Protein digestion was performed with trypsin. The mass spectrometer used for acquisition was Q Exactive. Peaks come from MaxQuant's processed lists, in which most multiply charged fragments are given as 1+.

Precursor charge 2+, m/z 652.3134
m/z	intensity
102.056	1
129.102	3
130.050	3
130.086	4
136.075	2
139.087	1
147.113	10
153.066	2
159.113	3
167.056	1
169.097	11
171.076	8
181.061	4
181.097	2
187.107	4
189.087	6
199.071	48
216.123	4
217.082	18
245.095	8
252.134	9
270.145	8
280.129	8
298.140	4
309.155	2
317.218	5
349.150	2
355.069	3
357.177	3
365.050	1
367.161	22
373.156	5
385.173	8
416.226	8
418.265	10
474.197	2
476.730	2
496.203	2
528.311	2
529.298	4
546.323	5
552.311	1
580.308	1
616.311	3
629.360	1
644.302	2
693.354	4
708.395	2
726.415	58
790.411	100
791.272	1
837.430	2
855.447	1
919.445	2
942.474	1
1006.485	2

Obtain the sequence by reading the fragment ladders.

The precursor appears at m/z 652.3134 with charge 2+; its neutral mass is 1302.612 Da.

y series read C-terminus first; origin at water plus a proton (19.018):
y1 147.113: +128.095 = K
y3 317.218: +170.105 = a mass that would fit A + V, or G + L/I
y4 418.265: +101.047 = T
y5 546.323: +128.058 = Q
y6 693.354: +147.031 = M(+15.99)
y7 790.411: +97.057 = P
y8 919.445: +129.034 = E
y9 1006.485: +87.040 = S
Remaining mass between the last y ion and MH+: 297.13 = an open gap

The b-ion series, read from the N-terminus, with a start of 1.007 (one proton):
b? 199.071: +198.064 = an open gap
b? 298.140: +99.069 = V
b? 385.173: +87.033 = S

Sequence with mass gaps: [198.064 Da]VSEPM[Oxidation]QT[170.105 Da]K.

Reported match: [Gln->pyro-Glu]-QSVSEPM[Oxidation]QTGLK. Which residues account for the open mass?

Gap 198.064 -> [Gln->pyro-Glu]-QS (198.064)
Gap 170.105 -> GL (170.106)
Calculated mass 1302.613 Da; observed 1302.612 Da.

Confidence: 0.99
Peak labels: 147.113 (y1), 317.218 (y3), 418.265 (y4), 546.323 (y5), 693.354 (y6), 790.411 (y7), 919.445 (y8), 1006.485 (y9), 199.071 (b2), 298.140 (b3), 385.173 (b4), 129.102 (y1-H2O), 130.086 (y1-NH3), 528.311 (y5-H2O), 529.298 (y5-NH3), 629.360 (y6-CH4SO), 726.415 (y7-CH4SO), 181.061 (b2-H2O), 280.129 (b3-H2O), 367.161 (b4-H2O), 496.203 (b5-H2O), 171.076 (a2), 270.145 (a3), 357.177 (a4), 159.113 (int. SV-CO), 169.097 (int. SV-H2O), 187.107 (int. SV), 189.087 (int. SE-CO), 217.082 (int. SE), 245.095 (int. PM[Oxidation]), 373.156 (int. PM[Oxidation]Q), 474.197 (int. PM[Oxidation]QT), 644.302 (int. PM[Oxidation]QTGL), 102.056 (immonium E)